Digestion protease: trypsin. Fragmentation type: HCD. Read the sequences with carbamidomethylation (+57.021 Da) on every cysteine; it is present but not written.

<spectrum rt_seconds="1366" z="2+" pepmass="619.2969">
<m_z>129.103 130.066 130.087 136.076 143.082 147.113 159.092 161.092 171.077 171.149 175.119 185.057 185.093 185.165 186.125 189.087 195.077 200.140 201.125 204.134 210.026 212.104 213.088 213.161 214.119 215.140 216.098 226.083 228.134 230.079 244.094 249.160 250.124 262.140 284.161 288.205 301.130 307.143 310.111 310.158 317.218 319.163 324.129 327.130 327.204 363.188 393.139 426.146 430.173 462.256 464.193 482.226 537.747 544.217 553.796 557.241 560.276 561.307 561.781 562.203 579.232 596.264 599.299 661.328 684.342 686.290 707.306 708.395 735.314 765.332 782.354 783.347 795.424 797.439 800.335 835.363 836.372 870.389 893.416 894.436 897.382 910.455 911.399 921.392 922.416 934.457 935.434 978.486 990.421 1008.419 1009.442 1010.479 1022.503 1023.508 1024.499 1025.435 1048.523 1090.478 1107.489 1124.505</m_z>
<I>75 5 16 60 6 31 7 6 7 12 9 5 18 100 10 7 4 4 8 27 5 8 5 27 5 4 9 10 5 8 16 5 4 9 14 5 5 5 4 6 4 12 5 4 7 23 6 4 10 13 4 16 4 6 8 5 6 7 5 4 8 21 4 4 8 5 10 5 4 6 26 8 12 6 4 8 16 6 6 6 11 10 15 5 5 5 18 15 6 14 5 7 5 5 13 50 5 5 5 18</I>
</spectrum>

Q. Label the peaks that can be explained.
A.
ion	m/z
y1-H2O	129.103
y1-NH3	130.087
Imm-Y	136.076
y1	147.113
Imm-W	159.092
a2	185.165
y2-H2O	186.125
y2	204.134
b2	213.161
int(VN)	214.119
int(NE-CO)	216.098
int(NE-H2O)	226.083
int(NE)	244.094
int(WN)	301.130
y3	319.163
b3	327.204
int(NYD)	393.139
int(NEW)	430.173
int(WNY)	464.193
y4	482.226
int(NEWN)	544.217
y5	596.264
y6	782.354
y7	911.399
y8-NH3	1008.419
y8	1025.435
y9-NH3	1107.489
y9	1124.505

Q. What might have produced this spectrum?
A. IVNEWNYDGK
Posterior probability: 0.99

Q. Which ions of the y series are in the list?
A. y1, y2, y3, y4, y5, y6, y7, y8 and y9.

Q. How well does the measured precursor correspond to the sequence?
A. Compared with the calculated m/z (619.2960), the error amounts to +1.4 ppm.

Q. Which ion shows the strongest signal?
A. What appears at m/z 185.165 is a2, namely the first 2 residues (IV), charge 1+, minus CO.

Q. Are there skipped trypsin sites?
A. The peptide contains none.